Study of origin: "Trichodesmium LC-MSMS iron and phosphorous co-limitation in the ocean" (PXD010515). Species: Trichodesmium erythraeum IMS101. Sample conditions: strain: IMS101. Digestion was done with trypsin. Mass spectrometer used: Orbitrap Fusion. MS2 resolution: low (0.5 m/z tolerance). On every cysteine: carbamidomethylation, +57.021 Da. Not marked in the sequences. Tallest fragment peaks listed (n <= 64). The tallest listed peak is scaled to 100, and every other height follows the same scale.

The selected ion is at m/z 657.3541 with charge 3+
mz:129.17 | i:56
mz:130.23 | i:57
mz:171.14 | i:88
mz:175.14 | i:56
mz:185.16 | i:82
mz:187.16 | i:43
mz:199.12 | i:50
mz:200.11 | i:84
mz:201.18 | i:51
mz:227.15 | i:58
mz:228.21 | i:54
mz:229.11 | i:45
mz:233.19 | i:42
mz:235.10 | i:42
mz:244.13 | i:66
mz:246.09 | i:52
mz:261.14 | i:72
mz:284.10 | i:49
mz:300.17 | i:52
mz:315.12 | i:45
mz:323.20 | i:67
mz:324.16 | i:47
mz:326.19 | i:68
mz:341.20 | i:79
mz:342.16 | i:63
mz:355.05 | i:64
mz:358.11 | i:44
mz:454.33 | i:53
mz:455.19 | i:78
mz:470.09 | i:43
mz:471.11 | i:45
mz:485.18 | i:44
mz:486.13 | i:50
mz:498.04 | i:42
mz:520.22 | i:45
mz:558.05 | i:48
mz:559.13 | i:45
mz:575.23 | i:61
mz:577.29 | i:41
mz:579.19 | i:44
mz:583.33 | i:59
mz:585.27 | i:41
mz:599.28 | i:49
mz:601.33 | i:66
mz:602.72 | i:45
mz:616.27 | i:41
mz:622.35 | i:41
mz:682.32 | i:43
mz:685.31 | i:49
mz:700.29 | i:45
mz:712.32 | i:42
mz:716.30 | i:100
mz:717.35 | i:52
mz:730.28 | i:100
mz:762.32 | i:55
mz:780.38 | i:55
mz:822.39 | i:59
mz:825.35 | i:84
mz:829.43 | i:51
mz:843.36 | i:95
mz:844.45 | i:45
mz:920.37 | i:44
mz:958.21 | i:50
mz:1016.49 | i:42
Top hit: EDKIDEILANIDLNLNK, probability 0.99
Molecular formula: C85H144N22O31; Calculated monoisotopic mass: 1969.0368 Da; Intensity explained: 20%; Bonds covered: 8 of 16; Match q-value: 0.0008; Taxon: Trichodesmium erythraeum; Order not fixed by the main ion series: E1-K3, D5-E6, L8-N10, L13-L15, N16-K17
Annotated peaks: 187.16 b3^2, 261.14 y2, 486.13 b4, 601.33 y5, 685.31 y12^2 or b12^2, 716.30 y6, 717.35 y6 iso1, 730.28 b6, 829.43 y7, 843.36 b7, 844.45 b7 iso1